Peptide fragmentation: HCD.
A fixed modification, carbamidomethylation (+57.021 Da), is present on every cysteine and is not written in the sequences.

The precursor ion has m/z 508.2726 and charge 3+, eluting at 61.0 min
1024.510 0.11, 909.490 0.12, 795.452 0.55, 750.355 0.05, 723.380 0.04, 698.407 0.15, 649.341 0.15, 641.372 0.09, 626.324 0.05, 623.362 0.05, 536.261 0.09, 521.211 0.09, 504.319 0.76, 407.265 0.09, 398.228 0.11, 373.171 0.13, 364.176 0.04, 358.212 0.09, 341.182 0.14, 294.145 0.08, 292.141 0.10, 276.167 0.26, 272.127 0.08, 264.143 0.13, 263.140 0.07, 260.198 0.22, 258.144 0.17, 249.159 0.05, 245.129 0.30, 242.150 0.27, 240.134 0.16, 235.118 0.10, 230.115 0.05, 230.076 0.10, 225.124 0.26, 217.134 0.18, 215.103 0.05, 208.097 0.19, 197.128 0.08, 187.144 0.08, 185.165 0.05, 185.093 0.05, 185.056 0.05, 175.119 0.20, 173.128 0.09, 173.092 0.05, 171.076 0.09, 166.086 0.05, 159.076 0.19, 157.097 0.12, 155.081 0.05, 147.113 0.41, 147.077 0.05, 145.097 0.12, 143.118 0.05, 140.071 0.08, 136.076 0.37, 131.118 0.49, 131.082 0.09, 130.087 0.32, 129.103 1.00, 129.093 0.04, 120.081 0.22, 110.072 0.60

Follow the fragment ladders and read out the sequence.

The neutral mass of the precursor (m/z 508.2726, 3+) is 1521.796 Da.

y series, C-terminal end first, starting from the mass of water plus a proton (19.018):
y1 147.113: +128.095 = K
y2 260.198: +113.085 = L/I
y3 407.265: +147.067 = F
y4 504.319: +97.054 = P
y5 641.372: +137.053 = H
y6 698.407: +57.035 = G
y7 795.452: +97.045 = P
y8 909.490: +114.038 = N
y9 1024.510: +115.020 = D
Delta mass, final y ion to intact peptide (MH+): 498.29 = a gap of unknown composition

Combined: [498.29 Da]DNPGHPFLK. These steps give only the mass of each gap. L is written for L/I.

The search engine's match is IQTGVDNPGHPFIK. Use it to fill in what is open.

IQTGV weighs 498.280, for the gap of 498.29.
Total: 1521.794 Da calculated, 1521.796 Da from the precursor.

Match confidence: 99%
Fragment annotation:
H immonium: 110.072
F immonium: 120.081
y(1)-H2O: 129.103
y(1)-NH3: 130.087
TG-CO internal: 131.082
y(1): 147.113
PG internal: 155.081
GV internal: 157.097
TG internal: 159.076
VD internal: 215.103
PF-CO internal: 217.134
b(2)-NH3: 225.124
DN internal: 230.076
QT internal: 230.115
HP internal: 235.118
TGV-H2O internal: 240.134
b(2): 242.150
PF internal: 245.129
TGV internal: 258.144
y(2): 260.198
PGH internal: 292.141
PFI internal: 358.212
TGVD internal: 373.171
y(7)++: 398.228
y(3): 407.265
y(4): 504.319
PGHPF internal: 536.261
y(5): 641.372
y(6): 698.407
y(7): 795.452
y(8): 909.490
y(9): 1024.510